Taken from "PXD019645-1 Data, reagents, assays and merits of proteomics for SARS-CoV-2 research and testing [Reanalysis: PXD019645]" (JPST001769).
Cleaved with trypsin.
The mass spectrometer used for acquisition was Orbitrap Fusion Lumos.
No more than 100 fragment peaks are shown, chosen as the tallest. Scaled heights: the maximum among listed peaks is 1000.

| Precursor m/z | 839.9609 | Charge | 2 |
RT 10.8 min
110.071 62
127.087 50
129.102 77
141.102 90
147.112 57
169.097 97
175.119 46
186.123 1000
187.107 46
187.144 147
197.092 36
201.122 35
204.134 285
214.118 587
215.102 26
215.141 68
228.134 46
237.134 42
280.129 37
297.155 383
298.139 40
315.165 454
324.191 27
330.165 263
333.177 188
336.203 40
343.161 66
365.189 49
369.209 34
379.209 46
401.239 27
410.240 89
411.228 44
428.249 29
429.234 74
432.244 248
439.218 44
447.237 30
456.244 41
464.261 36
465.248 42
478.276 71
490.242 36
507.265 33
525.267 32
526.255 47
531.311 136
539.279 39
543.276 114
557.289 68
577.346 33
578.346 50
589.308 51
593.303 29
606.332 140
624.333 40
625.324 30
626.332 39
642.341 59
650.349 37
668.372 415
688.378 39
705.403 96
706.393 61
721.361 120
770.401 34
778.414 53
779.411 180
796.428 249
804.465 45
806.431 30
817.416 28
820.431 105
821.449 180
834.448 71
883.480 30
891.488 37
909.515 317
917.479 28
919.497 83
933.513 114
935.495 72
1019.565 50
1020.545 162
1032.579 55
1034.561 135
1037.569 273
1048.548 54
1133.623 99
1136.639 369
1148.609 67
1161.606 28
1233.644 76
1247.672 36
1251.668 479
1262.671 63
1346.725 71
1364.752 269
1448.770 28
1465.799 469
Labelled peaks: a2 (186.123), b2 (214.118), y11 (1251.668), y13 (1465.799), b3 (315.165), y6 (668.372), b3-H2O (297.155), y10 (1136.639), y8 (909.515), y2 (204.134), y9 (1037.569), y12 (1364.752), internal TLD (330.165), y7 (796.428), y4 (432.244), y3 (333.177), y7-NH3 (779.411), y9-NH3 (1020.545), internal TL-CO (187.144), y5 (531.311), b5 (543.276), b4-H2O (410.240), y1-H2O (129.102), y11-H2O (1233.644), internal VTLD (429.234), b12 (1346.725), internal IQHV (478.276), internal TL (215.141), b10 (1148.609), internal DVQ (343.161), imm H (110.071), b6 (642.341), y1 (147.112), y7-H2O (778.414), y9-H2O (1019.565), b5-NH3 (526.255), internal IQH (379.209), y2-NH3 (187.107), internal VQ (228.134), b4-NH3 (411.228), internal HV (237.134), internal LDVQ (456.244), b3-NH3 (298.139), internal HVV (336.203), b11^2 (624.333), y11^2 (626.332), internal QHVV (464.261), b11 (1247.672), b2-NH3 (197.092), internal VT (201.122), b7 (770.401), internal QIQH (507.265), b5-H2O (525.267), b8 (883.480), b6-NH3 (625.324), b4 (428.249), y13-NH3 (1448.770), internal DV (215.102)
Proposed peptides: {"NVTLDVQIQHVVEGK": "almost certain, 99%"}
Elemental formula: C73H123N21O24; Theoretical neutral mass: 1677.9050 Da; Mass error: +1.3 ppm; Intensity explained: 77%; Bonds covered: 13 of 14; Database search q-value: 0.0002; Measured neutral mass: 1677.907 Da